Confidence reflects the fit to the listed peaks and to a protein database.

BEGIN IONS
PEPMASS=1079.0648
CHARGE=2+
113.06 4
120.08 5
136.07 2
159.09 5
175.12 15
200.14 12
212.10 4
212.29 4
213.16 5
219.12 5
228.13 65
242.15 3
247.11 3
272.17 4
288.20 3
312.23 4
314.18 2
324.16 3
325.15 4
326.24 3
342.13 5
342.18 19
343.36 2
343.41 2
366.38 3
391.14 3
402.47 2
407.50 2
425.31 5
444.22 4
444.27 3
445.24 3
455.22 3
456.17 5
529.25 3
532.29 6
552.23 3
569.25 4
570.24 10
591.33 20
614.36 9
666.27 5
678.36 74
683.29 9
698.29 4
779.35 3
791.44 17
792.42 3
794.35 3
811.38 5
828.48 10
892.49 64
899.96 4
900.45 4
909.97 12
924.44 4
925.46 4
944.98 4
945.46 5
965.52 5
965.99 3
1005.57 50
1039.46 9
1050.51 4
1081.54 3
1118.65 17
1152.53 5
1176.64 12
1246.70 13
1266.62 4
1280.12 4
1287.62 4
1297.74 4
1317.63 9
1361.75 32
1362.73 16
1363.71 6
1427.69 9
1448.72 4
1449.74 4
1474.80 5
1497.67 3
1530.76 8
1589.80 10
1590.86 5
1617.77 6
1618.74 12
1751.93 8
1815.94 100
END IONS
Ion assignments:
175.12,y1 +R
288.20,y2 +I
591.33,y5 +GM[+15.9949]V
678.36,y6 +S
791.44,y7 +I
892.49,y8 +T
1005.57,y9 +I
1118.65,y10 +L
1246.70,y11 +Q
1361.75,y12 +D
1474.80,y13 +I
1815.94,y16 +PED
228.13,b2 +NL
342.18,b3 +N
683.29,b6 +PED
1039.46,b9 +IDQ
1152.53,b10 +L
614.36,y6-CH4SO
828.48,y8-CH4SO
1297.74,y12-CH4SO
1751.93,y16-CH4SO
899.96,y16-NH3^2
324.16,b3-H2O
325.15,b3-NH3
666.27,b6-NH3
779.35,b7-NH3
200.14,a2
314.18,a3
212.10,internal NP
213.16,internal VI
219.12,internal M[+15.9949]V-CO
242.15,internal QL
247.11,internal M[+15.9949]V
456.17,internal NPED
570.24,internal PEDID
698.29,internal PEDIDQ
Putative IDs:
1. NLNPEDIDQLITISGM[+15.9949]VIR, confident, 99%
Calculated monoisotopic mass: 2156.1147 Da | Share of listed intensity explained: 71% | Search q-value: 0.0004 | Measured neutral mass: 2156.115 Da

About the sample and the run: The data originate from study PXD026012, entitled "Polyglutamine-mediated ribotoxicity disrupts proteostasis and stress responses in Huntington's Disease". The study's record names Homo sapiens and Mus musculus. Experimental condition: method: HCD, Orbitrap MS/MS peak list (MaxQuant). Enzyme used for proteolysis: trypsin. Fragment m/z values are singly charged equivalents where a charge could be assigned, and as recorded otherwise.